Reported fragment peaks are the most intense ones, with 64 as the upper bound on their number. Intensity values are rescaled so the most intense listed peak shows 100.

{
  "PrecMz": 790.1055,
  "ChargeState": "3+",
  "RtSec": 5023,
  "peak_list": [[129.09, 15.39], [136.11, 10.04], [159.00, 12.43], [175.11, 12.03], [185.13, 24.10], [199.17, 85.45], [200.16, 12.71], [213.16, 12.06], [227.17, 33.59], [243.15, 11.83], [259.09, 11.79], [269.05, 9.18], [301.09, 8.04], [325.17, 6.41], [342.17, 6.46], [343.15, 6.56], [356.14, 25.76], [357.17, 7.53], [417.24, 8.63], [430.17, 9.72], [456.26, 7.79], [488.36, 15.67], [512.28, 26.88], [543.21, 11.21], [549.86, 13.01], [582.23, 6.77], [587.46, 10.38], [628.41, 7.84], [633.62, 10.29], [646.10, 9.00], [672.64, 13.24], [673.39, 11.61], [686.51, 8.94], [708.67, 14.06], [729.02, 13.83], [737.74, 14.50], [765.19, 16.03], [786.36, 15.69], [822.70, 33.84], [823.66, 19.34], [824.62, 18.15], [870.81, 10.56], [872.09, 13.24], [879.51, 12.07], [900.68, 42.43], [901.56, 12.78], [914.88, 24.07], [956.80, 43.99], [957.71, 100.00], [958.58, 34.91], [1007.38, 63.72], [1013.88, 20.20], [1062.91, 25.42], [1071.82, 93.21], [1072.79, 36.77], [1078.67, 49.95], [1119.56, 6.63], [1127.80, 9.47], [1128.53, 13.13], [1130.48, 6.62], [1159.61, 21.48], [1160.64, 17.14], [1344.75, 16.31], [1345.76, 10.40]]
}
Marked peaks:
| m/z | ion |
|---|---|
| 175.11 | y1 |
| 199.17 | a2 |
| 227.17 | b2 |
| 356.14 | b3 |
| 357.17 | b3 isotope |
| 430.17 | y11³⁺ |
| 488.36 | y4 |
| 587.46 | y5 |
| 686.51 | y6 |
| 708.67 | y13²⁺ |
| 765.19 | y14²⁺ |
| 822.70 | y15²⁺ |
| 872.09 | y16²⁺ |
| 900.68 | y17²⁺ |
| 957.71 | y18²⁺ |
| 1007.38 | y19²⁺ |
| 1071.82 | y20²⁺ |
| 1128.53 | y21²⁺ |
| 1159.61 | y10 |
| 1160.64 | y10 isotope |
| 1344.75 | y12 |
| 1345.76 | y12 isotope |
Likeliest peptide: LIEVNGVDLAGKSQEEVVSLLR [very high]
Modified residues: none
Molecular formula: C103H178N28O35
Calculated monoisotopic mass: 2367.3009 Da
Share of listed intensity explained: 51%
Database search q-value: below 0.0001
Taxon: Mus musculus
Neutral mass: 2367.295 Da
Residues whose order the peaks leave open: S13-E16, S19-L21

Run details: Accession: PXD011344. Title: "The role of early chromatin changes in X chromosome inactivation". The biological material was derived from Mus musculus. The sample: strain: TX1072 female embryonic stem cell line or derived clone; material: embryonic stem cell nuclear extract; extract: anti-FLAG immunoprecipitation, on-bead digest. The digestion used trypsin. These are HCD spectra acquired on Orbitrap Fusion. Expect fragment mass errors of up to 0.5 m/z.